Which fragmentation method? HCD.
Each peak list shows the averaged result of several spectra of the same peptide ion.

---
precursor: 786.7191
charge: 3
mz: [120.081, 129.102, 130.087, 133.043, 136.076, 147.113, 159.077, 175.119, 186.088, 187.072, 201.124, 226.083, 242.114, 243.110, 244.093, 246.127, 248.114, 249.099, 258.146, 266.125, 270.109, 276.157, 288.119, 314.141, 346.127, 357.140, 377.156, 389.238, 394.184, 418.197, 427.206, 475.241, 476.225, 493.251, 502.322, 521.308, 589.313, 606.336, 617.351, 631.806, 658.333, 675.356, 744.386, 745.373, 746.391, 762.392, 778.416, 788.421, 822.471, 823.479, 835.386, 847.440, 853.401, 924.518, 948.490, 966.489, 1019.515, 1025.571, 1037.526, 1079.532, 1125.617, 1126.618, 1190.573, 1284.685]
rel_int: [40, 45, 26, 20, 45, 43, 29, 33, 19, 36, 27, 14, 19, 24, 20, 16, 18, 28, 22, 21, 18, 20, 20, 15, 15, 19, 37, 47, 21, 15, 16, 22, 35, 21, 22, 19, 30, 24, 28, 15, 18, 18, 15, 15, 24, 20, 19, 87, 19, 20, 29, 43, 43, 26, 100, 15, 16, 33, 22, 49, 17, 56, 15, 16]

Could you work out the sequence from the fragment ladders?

The precursor m/z of 786.7191 at charge 3+ translates to a neutral mass of 2357.135 Da.

y series (read from the C-terminus; start 19.018, water plus a proton):
y1 147.113: +128.095 = K
y2 276.157: +129.044 = E
y3 389.238: +113.081 = L/I
y4 502.322: +113.084 = L/I
y5 617.351: +115.029 = D
y6 746.391: +129.040 = E
y7 847.440: +101.049 = T
y8 948.490: +101.050 = T
y9 1079.532: +131.042 = M
From the last y ion to the whole peptide (MH+): 1278.61 = a gap (residues unknown)

The b series is read from the N-terminus and starts from a proton (1.007):
b2 266.125: +265.118 = a gap that may be H + Q (this step gives no order)
b3 394.184: +128.059 = Q
b4 493.251: +99.067 = V
b5 606.336: +113.085 = L/I
b ion 853.401: +247.065 = a gap (residues unknown)
b ion 966.489: +113.088 = L/I
b ion 1037.526: +71.037 = A

b 1037.526 plus y 1079.532 differs from the neutral mass plus two protons by 242.09 = a gap that may be N + Q (this step gives no order)

Reading, N- to C-terminus: (265.118 Da)QVL(247.065 Da)LA(242.09 Da)MTTEDLLEK (unresolved stretches are given as masses). L stands for leucine or isoleucine, which have the same mass.

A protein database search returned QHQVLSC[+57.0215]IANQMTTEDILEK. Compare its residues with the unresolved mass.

QH accounts for the 265.118 gap (calc. 265.117).
SC[+57.0215] accounts for the 247.065 gap (calc. 247.063).
NQ accounts for the 242.09 gap (calc. 242.102).
Whole peptide: calculated 2357.136 Da, measured 2357.135.

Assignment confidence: almost certain, 99%
Assigned peaks:
129.10,y1-18
130.09,y1-17
133.04,C(cam) immonium
147.11,y1
186.09,int(AN)
201.12,int(LS)
243.11,int(NQ)
248.11,b2-18
249.10,b2-17
258.15,y2-18
266.13,b2
276.16,y2
314.14,int(ANQ)
346.13,int(TED)
377.16,b3-17
389.24,y3
394.18,b3
418.20,b7-18^2
427.21,b7^2
475.24,b4-18
476.23,b4-17
493.25,b4
502.32,y4
589.31,b5-17
606.34,b5
617.35,y5
631.81,b11-17^2
675.36,b6-18
746.39,y6
835.39,b7-18
847.44,y7
853.40,b7
948.49,y8
966.49,b8
1019.52,b9-18
1037.53,b9
1079.53,y9
1190.57,y10-17